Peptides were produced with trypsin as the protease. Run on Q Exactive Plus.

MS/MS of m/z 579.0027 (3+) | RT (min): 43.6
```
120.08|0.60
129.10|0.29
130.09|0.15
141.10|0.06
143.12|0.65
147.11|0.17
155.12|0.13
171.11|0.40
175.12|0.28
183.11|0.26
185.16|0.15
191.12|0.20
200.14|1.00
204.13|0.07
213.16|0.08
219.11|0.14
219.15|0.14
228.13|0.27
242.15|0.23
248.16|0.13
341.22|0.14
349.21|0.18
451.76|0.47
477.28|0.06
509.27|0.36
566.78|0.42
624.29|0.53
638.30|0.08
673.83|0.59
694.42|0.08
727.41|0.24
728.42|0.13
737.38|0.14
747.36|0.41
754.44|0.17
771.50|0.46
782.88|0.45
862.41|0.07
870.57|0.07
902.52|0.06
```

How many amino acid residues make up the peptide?
Length: 15 residues.

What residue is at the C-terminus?
Lysine, i.e. K.

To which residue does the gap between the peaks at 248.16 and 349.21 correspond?
Observed difference: 101.05. Matching residue: threonine (T). Residue mass: 101.05.

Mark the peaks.
147.11: y_1+; 248.16: y_2+; 349.21: y_3+; 771.50: y_7+; 870.57: y_8+; 754.44: y_13++; 228.13: b_2+; 341.22: b_3+; 129.10: y_1-H2O+; 130.09: y_1-NH3+; 200.14: a_2+

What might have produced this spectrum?
NILVQC[Carbamidomethyl]HVPLLVTTK
Confidence: confident
Alternatives: none found